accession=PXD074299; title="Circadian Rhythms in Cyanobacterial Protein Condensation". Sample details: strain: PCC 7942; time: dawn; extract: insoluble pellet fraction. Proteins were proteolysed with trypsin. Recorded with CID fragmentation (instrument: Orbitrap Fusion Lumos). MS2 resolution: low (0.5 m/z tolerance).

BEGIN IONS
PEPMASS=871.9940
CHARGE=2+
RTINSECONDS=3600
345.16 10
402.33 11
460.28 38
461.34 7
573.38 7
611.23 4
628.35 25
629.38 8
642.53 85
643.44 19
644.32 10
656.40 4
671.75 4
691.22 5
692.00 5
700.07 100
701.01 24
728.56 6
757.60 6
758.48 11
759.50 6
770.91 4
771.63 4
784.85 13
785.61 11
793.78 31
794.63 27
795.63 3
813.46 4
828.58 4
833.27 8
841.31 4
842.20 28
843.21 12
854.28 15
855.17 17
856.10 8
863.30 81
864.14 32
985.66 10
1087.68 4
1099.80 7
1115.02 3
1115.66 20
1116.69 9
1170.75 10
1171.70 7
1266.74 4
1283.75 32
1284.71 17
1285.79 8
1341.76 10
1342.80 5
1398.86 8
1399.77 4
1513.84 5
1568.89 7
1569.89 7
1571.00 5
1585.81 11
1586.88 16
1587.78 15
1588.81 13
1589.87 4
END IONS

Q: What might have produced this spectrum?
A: [TMT6plex]-DDLANK[TMT6plex]PENIR
Confidence: secure

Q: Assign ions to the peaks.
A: 402.33 (y3); 628.35 (y5); 985.66 (y6); 1099.80 (y7); 1170.75 (y8); 1283.75 (y9); 642.53 (y9^2); 1398.86 (y10); 700.07 (y10^2); 345.16 (b1); 460.28 (b2); 573.38 (b3); 644.32 (b4); 758.48 (b5); 1115.66 (b6); 1341.76 (b8); 728.56 (b9^2); 1568.89 (b10); 1266.74 (y9-17); 1087.68 (a6); 863.30 (p-18^2); 461.34 (b2 iso1); 629.38 (y5 iso1); 759.50 (b5 iso1); 1116.69 (b6 iso1); 1171.70 (y8 iso1); 1284.71 (y9 iso1); 1342.80 (b8 iso1); 1399.77 (y10 iso1); 1569.89 (b10 iso1)

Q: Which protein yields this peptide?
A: Elongation factor Ts (tsf, Q31K58), residues 132 to 142.

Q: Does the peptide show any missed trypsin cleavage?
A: The peptide contains none.

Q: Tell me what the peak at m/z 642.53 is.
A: m/z 642.53 is y9^2: the last 9 residues (LANKPENIR), charge 2+.